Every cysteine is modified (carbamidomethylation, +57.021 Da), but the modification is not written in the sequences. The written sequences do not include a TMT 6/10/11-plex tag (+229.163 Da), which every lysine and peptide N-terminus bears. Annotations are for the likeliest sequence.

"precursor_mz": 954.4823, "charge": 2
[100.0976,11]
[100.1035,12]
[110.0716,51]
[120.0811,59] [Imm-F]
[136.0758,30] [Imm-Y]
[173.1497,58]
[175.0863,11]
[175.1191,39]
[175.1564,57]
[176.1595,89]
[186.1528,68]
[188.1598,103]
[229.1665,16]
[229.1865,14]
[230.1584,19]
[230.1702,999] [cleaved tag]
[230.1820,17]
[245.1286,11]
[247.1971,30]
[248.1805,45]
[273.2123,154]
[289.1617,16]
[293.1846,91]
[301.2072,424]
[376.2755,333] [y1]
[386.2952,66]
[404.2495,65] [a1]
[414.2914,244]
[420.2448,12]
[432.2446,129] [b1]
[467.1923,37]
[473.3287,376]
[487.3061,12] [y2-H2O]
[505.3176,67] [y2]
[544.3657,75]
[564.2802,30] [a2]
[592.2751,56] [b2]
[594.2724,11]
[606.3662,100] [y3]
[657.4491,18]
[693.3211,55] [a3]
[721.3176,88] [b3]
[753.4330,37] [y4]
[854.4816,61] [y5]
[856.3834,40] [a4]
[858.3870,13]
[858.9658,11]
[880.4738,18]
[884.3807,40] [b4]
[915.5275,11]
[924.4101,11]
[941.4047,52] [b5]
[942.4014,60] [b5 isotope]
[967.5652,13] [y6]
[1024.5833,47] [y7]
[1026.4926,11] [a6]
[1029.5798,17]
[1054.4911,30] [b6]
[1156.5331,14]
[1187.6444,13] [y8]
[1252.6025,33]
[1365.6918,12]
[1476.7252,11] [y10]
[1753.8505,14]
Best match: W(ox)CEYGLTFTEK [90%]
Formula: C82[13C]8H132N16[15N]2O25S; Calculated mass: 1906.9541 Da; Error: -2.1 ppm; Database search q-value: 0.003; Source protein: Non-selective voltage-gated ion channel VDAC2 (Vdac2, Q60930); Protein positions: 76-86; Protein's organism: Mus musculus; Precursor neutral mass: 1906.950 Da; Residues whose order the peaks leave open: none

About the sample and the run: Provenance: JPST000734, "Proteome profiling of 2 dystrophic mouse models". The sample derives from Mus musculus. Recorded for this sample: strain: C57BL/6 background; material: tibialis anterior muscle; health: mixed: healthy and Duchenne muscular dystrophy models; multiplexed genotypes: wild type, mdx, mdx52 (3 mice each); fraction: IEF fraction 56. The enzyme used for digestion was trypsin. Spectra from Q Exactive, fragmentation method HCD.